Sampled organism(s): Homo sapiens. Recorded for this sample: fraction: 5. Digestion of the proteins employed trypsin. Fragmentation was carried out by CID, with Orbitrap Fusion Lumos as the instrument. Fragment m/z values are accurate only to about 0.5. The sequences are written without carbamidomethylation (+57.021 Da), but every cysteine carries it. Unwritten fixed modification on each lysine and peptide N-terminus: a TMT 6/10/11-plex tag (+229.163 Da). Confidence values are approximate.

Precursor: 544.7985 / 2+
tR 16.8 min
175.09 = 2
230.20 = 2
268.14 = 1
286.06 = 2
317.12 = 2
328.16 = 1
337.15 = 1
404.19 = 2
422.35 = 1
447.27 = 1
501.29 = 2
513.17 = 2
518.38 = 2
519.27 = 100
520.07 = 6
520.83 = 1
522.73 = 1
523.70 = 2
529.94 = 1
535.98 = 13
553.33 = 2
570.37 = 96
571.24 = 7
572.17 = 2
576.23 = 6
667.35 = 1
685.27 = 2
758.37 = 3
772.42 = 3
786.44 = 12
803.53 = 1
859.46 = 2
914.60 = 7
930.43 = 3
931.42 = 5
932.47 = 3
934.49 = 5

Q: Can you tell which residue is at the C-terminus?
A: Arginine, written R.

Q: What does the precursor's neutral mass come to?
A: Subtract 1.00728 from the m/z and multiply the result by 2: 1087.582 Da.

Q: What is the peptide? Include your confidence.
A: SSDGPIQR
Chance of being right: 0.99

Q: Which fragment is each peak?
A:
y1: 175.09
y5: 570.37
y6: 685.27
y7: 772.42
b2: 404.19
b3: 519.27
b4: 576.23
b6: 786.44
b7: 914.60
b3-H2O: 501.29
a6: 758.37
parent-H2O++: 535.98
b3 isotope: 520.07
y5 isotope: 571.24

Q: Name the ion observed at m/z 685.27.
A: The peak at m/z 685.27 is assigned to y6, which represents the last 6 residues (DGPIQR), charge 1+.

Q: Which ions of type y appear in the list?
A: y1, y5, y6 and y7.

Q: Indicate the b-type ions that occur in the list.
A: b2, b3, b4, b6 and b7.